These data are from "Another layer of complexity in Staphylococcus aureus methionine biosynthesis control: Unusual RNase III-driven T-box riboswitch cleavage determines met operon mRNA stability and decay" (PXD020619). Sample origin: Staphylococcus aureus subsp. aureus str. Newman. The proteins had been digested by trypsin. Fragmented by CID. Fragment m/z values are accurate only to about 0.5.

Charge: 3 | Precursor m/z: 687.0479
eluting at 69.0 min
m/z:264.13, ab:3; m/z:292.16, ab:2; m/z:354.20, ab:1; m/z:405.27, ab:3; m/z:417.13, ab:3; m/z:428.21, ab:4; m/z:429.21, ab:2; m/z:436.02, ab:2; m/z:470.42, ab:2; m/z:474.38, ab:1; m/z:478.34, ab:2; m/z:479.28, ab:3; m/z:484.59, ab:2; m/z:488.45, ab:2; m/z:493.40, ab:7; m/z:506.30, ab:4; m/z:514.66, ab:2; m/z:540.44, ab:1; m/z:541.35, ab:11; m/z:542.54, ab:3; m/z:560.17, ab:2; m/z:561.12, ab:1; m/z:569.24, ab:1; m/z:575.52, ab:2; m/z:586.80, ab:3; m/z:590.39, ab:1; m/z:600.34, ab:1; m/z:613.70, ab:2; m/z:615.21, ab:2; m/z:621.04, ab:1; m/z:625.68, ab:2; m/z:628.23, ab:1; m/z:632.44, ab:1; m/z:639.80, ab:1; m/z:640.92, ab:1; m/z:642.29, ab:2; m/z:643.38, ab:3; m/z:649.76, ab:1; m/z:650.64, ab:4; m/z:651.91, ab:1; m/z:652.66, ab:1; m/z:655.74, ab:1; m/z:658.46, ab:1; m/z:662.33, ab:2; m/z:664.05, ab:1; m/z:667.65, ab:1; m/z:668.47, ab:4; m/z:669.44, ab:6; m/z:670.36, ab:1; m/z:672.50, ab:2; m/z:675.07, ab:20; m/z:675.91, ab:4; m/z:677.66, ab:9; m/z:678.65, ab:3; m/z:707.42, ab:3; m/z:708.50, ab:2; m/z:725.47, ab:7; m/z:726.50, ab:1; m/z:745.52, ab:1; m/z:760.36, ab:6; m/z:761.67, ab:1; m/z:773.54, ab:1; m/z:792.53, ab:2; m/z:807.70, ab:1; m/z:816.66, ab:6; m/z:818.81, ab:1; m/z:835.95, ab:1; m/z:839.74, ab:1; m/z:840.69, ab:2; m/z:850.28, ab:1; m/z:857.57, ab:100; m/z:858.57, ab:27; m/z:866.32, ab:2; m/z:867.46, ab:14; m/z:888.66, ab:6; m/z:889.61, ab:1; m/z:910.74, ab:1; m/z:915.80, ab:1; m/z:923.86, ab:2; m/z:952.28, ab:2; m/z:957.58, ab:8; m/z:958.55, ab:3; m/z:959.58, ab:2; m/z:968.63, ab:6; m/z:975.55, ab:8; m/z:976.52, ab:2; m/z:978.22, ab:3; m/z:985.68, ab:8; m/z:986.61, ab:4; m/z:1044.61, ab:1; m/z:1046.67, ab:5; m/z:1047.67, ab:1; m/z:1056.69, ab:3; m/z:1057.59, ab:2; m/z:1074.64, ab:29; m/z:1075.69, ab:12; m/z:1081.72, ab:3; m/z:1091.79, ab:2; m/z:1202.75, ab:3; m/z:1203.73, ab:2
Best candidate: (cam)-RVDIPSYSVKPGQTISVR
Probability correct: 0.65
Interpreted peaks:
428.21	b3+
488.45	b8++
493.40	y9++
541.35	b4+
542.54	b4+ isotope
575.52	y5+
650.64	b11++
707.42	b6-H2O+
708.50	b6-H2O+ isotope
725.47	b6+
726.50	b6+ isotope
816.66	y15++
857.57	y8+
858.57	y8+ isotope
888.66	b7+
889.61	b7+ isotope
957.58	b8-H2O+
968.63	y9-NH3+
975.55	b8+
976.52	b8+ isotope
985.68	y9+
986.61	y9+ isotope
1074.64	b9+
1075.69	b9+ isotope
1202.75	b10+
1203.73	b10+ isotope